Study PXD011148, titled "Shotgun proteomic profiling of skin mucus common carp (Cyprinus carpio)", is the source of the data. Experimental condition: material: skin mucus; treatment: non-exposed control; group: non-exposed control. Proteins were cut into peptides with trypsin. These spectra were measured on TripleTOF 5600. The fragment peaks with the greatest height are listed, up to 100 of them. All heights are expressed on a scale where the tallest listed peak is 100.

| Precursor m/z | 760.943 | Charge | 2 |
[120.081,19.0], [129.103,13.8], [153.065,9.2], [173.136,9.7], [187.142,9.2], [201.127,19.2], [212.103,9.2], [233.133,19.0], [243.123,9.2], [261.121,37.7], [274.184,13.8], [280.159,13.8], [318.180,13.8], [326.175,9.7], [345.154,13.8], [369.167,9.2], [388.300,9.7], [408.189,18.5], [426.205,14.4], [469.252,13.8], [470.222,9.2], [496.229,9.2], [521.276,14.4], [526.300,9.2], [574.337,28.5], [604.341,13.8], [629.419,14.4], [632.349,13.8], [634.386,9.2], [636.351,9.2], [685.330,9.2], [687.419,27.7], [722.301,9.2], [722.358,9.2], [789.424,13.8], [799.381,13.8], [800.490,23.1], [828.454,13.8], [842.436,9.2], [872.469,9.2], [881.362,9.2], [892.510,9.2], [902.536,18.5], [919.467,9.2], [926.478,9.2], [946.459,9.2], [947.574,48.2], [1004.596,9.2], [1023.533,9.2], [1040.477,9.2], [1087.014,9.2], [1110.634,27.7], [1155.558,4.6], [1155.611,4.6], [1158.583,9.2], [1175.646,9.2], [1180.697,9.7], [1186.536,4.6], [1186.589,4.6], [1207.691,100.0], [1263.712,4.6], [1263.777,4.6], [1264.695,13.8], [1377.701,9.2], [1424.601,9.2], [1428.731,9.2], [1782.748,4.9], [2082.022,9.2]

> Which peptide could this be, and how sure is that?
SLLPYFLLTQAVR
Reliability: 99%

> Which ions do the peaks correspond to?
m/z 274.184: y_2
m/z 574.337: y_5
m/z 687.419: y_6
m/z 800.490: y_7
m/z 1110.634: y_9
m/z 1207.691: y_10
m/z 604.341: y_10++
m/z 201.127: b_2
m/z 947.574: b_8
m/z 521.276: internal LPYF
m/z 120.081: imm(F)

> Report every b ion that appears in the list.
b2 and b8.

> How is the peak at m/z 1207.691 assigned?
The peak at m/z 1207.691 comes from y_10, that is, the last 10 residues (PYFLLTQAVR), charge 1+.